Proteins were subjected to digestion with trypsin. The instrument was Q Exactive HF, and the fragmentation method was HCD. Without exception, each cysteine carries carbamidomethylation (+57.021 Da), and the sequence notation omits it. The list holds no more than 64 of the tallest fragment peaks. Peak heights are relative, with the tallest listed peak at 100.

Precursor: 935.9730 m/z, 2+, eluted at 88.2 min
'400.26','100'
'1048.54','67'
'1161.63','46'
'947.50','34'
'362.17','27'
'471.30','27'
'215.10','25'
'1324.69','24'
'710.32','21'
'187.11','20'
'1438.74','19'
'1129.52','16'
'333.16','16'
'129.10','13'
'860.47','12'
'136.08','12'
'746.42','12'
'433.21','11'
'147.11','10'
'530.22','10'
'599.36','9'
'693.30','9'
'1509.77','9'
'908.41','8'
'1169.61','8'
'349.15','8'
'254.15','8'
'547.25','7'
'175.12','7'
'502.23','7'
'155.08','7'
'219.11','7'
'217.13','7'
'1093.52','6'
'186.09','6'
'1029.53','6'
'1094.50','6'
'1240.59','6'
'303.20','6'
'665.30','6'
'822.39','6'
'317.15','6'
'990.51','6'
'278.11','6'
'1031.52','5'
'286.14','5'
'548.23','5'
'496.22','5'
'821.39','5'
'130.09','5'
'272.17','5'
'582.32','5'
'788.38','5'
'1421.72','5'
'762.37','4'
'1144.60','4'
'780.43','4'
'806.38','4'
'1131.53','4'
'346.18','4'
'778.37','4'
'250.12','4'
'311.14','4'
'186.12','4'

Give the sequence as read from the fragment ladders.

The precursor sits at m/z 935.9730 with charge 2+, so the neutral mass is 1869.931 Da.

y-ion ladder, read starting at the C-terminus, from H2O plus a proton (19.018):
y1 147.11: +128.09 = K
y? 303.20: +156.09 = a gap that may be R, or G + V (this step gives no order)
y? 400.26: +97.06 = P
y? 471.30: +71.04 = A
y? 599.36: +128.06 = Q
y? 746.42: +147.06 = F
y? 860.47: +114.05 = N
y? 947.50: +87.03 = S
y? 1048.54: +101.04 = T
y? 1161.63: +113.09 = L/I
y? 1324.69: +163.06 = Y
y? 1438.74: +114.05 = N
y? 1509.77: +71.03 = A
MH+ exceeds the last y ion by 361.17, corresponding to residues not identified by this step

b series, read from the N-terminus, starting from a proton (1.007):
b2 215.10: +214.09 = a gap that may be D + V (this step gives no order)
b3 362.17: +147.07 = F
b4 433.21: +71.04 = A
b5 547.25: +114.04 = N
b6 710.32: +163.07 = Y

These steps get as far as <gap 214.09>FANYLTSNFQAP<gap 156.09>K, leaving the gaps open. Mass does not tell L from I, so L stands for either.

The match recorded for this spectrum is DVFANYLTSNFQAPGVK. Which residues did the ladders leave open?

- DV: calculated 214.095, observed 214.09
- GV: calculated 156.090, observed 156.09
Calculated mass 1869.926 Da; observed 1869.931 Da.

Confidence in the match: very strong
Annotation: 129.10: y1-H2O; 130.09: y1-NH3; 136.08: immonium Y; 147.11: y1; 155.08: PG internal; 186.09: AN internal; 187.11: a2; 215.10: b2; 219.11: FA internal; 250.12: NY-CO internal; 254.15: PGV internal; 278.11: NY internal; 303.20: y3; 333.16: FAN internal; 349.15: ANY internal; 362.17: b3; 400.26: y4; 433.21: b4; 471.30: y5; 496.22: FANY internal; 530.22: b5-NH3; 547.25: b5; 582.32: y6-NH3; 599.36: y6; 710.32: b6; 746.42: y7; 860.47: y8; 947.50: y9; 1031.52: y10-NH3; 1048.54: y10; 1144.60: y11-NH3; 1161.63: y11; 1324.69: y12; 1421.72: y13-NH3; 1438.74: y13; 1509.77: y14